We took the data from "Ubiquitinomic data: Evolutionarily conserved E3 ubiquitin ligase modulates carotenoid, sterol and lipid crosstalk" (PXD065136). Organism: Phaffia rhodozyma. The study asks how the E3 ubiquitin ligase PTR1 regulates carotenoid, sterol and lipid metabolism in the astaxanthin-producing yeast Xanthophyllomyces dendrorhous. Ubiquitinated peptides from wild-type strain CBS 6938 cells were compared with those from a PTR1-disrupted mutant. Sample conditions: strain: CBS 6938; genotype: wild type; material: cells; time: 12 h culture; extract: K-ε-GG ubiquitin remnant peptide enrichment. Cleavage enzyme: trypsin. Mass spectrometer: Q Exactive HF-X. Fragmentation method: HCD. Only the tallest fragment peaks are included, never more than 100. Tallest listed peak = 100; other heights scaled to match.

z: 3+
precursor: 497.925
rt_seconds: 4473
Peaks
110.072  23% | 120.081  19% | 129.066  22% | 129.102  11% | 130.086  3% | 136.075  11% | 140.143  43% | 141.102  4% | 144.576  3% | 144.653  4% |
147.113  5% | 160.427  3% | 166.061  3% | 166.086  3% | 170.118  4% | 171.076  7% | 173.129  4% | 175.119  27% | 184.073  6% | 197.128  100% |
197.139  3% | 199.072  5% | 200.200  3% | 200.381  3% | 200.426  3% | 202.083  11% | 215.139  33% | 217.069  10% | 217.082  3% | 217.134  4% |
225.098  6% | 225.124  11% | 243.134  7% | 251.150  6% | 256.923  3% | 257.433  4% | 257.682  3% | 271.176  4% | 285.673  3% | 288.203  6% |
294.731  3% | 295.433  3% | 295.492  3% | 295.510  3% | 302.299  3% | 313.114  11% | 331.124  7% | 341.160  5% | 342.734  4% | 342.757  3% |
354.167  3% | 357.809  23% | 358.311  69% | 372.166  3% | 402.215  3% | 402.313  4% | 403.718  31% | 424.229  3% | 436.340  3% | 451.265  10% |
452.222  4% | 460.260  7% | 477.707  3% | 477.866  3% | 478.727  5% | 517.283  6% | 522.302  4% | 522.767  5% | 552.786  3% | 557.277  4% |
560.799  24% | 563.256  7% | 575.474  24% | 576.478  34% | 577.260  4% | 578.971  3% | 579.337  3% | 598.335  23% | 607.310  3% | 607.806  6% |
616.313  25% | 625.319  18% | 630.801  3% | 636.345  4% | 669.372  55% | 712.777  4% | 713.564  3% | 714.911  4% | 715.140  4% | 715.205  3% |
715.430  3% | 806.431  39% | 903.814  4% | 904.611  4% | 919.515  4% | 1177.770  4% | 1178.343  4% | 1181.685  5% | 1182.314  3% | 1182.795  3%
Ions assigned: 175.119 (y1 +R), 288.203 (y2 +I), 451.265 (y3 +Y), 598.335 (y4 +F), 669.372 (y5 +A), 806.431 (y6 +H), 403.718 (y6^2), 919.515 (y7 +L), 460.260 (y7^2), 517.283 (y8^2 +N), 560.799 (y9^2 +S), 625.319 (y10^2 +E), 243.134 (b2 +EI), 271.176 (y2-NH3), 616.313 (y10-H2O^2), 225.124 (b2-H2O), 354.167 (b3-H2O), 215.139 (a2), 313.114 (int. ESN-H2O), 331.124 (int. ESN), 452.222 (int. SNLH), 110.072 (imm(H)), 120.081 (imm(F)), 136.075 (imm(Y))
Peptide call: EIESNLHAFYIR (confidence 99%)
Mods: none; Intensity explained: 41%; Cleavages seen: 10 of 11; Species: Phaffia rhodozyma